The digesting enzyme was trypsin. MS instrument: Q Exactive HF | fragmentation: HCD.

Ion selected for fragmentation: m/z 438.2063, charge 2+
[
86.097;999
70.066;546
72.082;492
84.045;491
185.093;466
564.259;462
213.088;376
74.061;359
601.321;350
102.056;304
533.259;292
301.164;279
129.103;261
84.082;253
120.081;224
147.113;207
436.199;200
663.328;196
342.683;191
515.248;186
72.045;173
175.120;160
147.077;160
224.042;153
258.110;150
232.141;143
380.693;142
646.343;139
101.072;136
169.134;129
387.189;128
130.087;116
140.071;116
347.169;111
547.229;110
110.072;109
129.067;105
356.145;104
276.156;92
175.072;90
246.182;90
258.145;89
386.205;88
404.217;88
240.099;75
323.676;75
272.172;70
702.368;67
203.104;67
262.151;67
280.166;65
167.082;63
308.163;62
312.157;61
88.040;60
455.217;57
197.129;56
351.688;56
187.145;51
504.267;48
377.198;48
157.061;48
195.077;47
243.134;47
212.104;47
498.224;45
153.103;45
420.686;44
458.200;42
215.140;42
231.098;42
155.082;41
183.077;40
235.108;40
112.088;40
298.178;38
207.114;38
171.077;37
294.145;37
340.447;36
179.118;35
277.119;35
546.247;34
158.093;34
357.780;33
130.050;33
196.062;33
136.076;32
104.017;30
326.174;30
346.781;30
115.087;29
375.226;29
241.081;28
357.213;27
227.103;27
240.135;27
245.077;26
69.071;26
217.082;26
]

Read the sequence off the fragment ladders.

The neutral mass calculated from the precursor m/z 438.2063 and charge 2+ is 874.398 Da.

y series from the C-terminal end, starting value H2O + H+ (19.018):
y1 175.120: +156.102 = R
y2 262.151: +87.031 = S
y3 436.199: +174.048 = C(+71.04)
y4 564.259: +128.060 = Q
y5 663.328: +99.069 = V
MH+ minus the last y ion: 212.08 = a gap that could be D + P

b series, read from the N-terminus, beginning at a proton (1.007):
b2 213.088: +212.081 = a gap that could be D + P
b3 312.157: +99.069 = V

From these steps alone: (212.081 Da)VQC(+71.04)SR.

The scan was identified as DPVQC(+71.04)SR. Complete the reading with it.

- DP: calculated 212.080, observed 212.081
The peptide's calculated mass is 874.397 Da.

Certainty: confident
Assignments: 175.120 -> y1, 262.151 -> y2, 436.199 -> y3, 564.259 -> y4, 663.328 -> y5, 380.693 -> y6(2+), 213.088 -> b2, 312.157 -> b3, 158.093 -> y1-NH3, 546.247 -> y4-H2O, 547.229 -> y4-NH3, 195.077 -> b2-H2O, 294.145 -> b3-H2O, 88.040 -> a1, 185.093 -> a2, 70.066 -> P immonium, 72.082 -> V immonium, 84.045 -> Q-NH3 immonium, 101.072 -> Q immonium, 112.088 -> R-NH3 immonium
Another precursor seems to contribute: SSTPEEVK (2+, m/z 438.72): 147.113 -> y1, 175.072 -> b2, 246.182 -> y2, 375.226 -> y3, 504.267 -> y4, 601.321 -> y5, 702.368 -> y6